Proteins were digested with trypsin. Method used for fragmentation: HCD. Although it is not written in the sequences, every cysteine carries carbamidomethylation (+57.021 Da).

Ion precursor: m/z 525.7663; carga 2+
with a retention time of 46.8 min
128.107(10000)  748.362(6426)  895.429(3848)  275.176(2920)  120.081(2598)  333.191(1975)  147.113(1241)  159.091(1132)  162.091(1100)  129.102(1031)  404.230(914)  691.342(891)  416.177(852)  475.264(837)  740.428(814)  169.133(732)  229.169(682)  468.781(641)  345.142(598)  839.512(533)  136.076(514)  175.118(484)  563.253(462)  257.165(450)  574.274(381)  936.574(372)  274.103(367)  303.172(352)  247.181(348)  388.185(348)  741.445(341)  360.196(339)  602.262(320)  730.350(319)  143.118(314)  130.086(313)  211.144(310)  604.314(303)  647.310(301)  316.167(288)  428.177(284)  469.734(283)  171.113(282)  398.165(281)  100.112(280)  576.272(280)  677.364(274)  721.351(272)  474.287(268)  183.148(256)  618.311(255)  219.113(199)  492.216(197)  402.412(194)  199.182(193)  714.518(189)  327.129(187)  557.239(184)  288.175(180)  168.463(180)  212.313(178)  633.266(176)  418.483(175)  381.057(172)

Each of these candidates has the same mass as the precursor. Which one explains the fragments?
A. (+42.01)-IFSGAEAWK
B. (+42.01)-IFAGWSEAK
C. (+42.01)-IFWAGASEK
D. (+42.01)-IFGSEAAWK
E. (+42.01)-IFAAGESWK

Option D, (+42.01)-IFGSEAAWK.

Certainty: 0.99
Annotated peaks: 120.081 is imm F | 128.107 is a1 | 129.102 is y1-H2O | 130.086 is y1-NH3 | 147.113 is y1 | 159.091 is imm W | 274.103 is internal-GSE | 275.176 is a2 | 303.172 is b2 | 316.167 is y2-NH3 | 333.191 is y2 | 345.142 is internal-GSEA | 360.196 is b3 | 404.230 is y3 | 475.264 is y4 | 576.272 is b5 | 604.314 is y5 | 647.310 is b6 | 691.342 is y6 | 730.350 is y7-H2O | 748.362 is y7 | 895.429 is y8